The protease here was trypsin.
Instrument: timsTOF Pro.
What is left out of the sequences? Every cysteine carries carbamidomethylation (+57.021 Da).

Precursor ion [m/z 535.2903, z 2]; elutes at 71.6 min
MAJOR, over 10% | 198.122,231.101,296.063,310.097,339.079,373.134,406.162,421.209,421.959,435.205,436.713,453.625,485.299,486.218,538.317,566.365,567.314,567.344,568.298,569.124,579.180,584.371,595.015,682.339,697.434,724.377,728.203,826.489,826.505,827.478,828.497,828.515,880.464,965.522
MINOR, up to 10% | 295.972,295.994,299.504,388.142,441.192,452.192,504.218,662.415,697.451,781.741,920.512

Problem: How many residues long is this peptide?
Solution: Number of residues: 9.

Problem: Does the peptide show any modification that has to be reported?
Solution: The answer is no.

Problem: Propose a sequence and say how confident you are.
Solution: NEEIVPQIK (prob. 98%)

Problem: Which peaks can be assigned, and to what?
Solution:
* 485.299 = y4
* 584.371 = y5
* 697.451 = y6
* 826.505 = y7
* 373.134 = b3
* 486.218 = b4
* 682.339 = b6
* 567.344 = y5-17

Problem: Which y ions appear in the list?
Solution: y4, y5, y6 and y7.

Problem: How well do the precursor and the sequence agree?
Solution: The error is -14.5 ppm, given a calculated m/z of 535.2980.